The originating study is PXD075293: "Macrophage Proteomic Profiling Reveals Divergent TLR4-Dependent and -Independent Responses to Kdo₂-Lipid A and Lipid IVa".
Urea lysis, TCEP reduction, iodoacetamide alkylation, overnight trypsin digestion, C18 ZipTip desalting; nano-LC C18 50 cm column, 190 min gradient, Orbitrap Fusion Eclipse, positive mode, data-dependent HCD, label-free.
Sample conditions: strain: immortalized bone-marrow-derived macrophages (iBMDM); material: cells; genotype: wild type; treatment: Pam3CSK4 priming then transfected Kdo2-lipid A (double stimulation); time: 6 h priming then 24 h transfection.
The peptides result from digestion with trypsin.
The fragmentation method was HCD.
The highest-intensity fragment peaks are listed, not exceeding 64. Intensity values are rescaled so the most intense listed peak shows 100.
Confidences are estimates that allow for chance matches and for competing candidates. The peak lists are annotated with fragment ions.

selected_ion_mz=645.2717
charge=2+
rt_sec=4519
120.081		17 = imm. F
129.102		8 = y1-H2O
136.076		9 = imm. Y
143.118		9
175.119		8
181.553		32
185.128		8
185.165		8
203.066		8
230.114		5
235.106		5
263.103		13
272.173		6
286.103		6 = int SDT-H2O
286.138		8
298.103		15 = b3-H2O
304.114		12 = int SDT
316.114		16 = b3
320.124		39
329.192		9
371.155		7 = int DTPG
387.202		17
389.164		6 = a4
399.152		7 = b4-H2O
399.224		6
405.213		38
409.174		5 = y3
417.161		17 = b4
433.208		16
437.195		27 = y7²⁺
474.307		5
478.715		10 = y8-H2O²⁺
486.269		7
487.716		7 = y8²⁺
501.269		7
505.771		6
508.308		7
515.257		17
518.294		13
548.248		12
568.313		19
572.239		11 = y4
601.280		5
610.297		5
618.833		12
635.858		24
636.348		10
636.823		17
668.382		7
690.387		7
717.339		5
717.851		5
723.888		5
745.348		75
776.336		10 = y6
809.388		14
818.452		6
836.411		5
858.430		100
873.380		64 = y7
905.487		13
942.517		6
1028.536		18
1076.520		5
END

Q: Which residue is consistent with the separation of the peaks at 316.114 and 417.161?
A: The gap comes to 101.047. The residue that fits is threonine (T), residue mass 101.048.

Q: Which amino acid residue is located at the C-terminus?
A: K (lysine).

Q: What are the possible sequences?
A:
1) (+42.01)-ASDTPGFYM(+15.99)DK, secure, 99%
Another precursor seems to contribute: FDGILTEGEGPR/2 at m/z 645.82, with 175.12 (y1); 263.10 (b2); 272.17 (y2); 320.12 (b3); 329.19 (y3); 433.21 (b4); 515.26 (y5); 745.35 (y7); 858.43 (y8); 1028.54 (y10)